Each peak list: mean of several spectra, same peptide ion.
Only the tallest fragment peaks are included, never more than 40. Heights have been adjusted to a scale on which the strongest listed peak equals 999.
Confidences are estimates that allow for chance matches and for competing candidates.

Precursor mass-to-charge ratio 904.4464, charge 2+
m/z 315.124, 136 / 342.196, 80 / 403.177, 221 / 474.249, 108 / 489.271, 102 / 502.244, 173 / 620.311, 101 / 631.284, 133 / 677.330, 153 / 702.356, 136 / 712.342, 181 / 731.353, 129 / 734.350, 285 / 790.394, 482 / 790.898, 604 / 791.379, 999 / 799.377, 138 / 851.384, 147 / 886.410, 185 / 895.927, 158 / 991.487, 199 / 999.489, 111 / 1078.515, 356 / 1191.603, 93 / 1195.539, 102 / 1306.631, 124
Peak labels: 489.271: y4, 620.311: y5 +M, 677.330: y6 +G, 734.350: y7 +G, 791.379: y8 +G, 991.487: y10 +SL, 1078.515: y11 +S, 1191.603: y12 +L, 1306.631: y13 +D, 403.177: b4, 502.244: b5 +V, 712.342: b7-H2O, 799.377: b8-H2O, 886.410: b9-H2O, 999.489: b10-H2O, 474.249: a5, 895.927: parent-NH3++
Match: STVDVDLSSLGGGMNISR
ID confidence: almost certain, 99%
PTMs: none; Calculated mass: 1806.8782 Da; Bond coverage: 10 of 17; Order not shown by the fragments: S1-D4, S9-L10, N15-R18

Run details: Organism: Zea mays. MS/MS fragmentation: CID.